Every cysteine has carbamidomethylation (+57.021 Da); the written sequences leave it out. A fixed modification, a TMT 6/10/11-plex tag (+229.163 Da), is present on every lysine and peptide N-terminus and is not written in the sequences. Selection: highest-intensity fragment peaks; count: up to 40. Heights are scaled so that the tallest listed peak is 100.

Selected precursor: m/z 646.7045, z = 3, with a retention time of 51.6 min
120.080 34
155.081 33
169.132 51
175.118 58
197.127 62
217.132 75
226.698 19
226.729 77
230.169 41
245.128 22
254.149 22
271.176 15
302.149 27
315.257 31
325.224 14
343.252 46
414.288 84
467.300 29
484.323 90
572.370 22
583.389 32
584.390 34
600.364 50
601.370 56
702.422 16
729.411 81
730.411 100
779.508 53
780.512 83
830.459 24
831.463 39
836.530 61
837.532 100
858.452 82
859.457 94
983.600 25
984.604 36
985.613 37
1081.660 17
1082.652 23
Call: IAWEEPFGPVVPVLR
Confidence in the match: 0.99
Elemental formula: C91[13C]4H145N20[15N]O22 | Cleavages seen: 11 of 14 | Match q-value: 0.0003 | Measured neutral mass: 1937.092 Da | Order taken from the database: P9-V10, P12-L14
Identified fragments:
120.080 34 Imm-F
155.081 33 GP internal
169.132 51 PV-CO internal
175.118 58 y1
197.127 62 PV internal
217.132 75 PF-CO internal
226.698 19 n/a
226.729 77 n/a
230.169 41 whole tag
245.128 22 PF internal
254.149 22 GPV internal
271.176 15 y2-NH3
302.149 27 PFG internal
315.257 31 a1
325.224 14 n/a
343.252 46 b1
414.288 84 b2
467.300 29 y4-NH3
484.323 90 y4
572.370 22 a3
583.389 32 y5
584.390 34 n/a
600.364 50 b3
601.370 56 n/a
702.422 16 n/a
729.411 81 b4
730.411 100 n/a
779.508 53 y7
780.512 83 n/a
830.459 24 a5
831.463 39 n/a
836.530 61 y8
837.532 100 n/a
858.452 82 b5
859.457 94 n/a
983.600 25 y9
984.604 36 n/a
985.613 37 n/a
1081.660 17 n/a
1082.652 23 n/a

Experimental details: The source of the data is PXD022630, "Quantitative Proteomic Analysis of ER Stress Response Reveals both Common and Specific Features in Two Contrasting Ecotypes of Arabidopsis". Sample source (organism): Arabidopsis thaliana. The sample: material: whole seedlings. enzyme=trypsin. Which instrument and fragmentation? Q Exactive and HCD.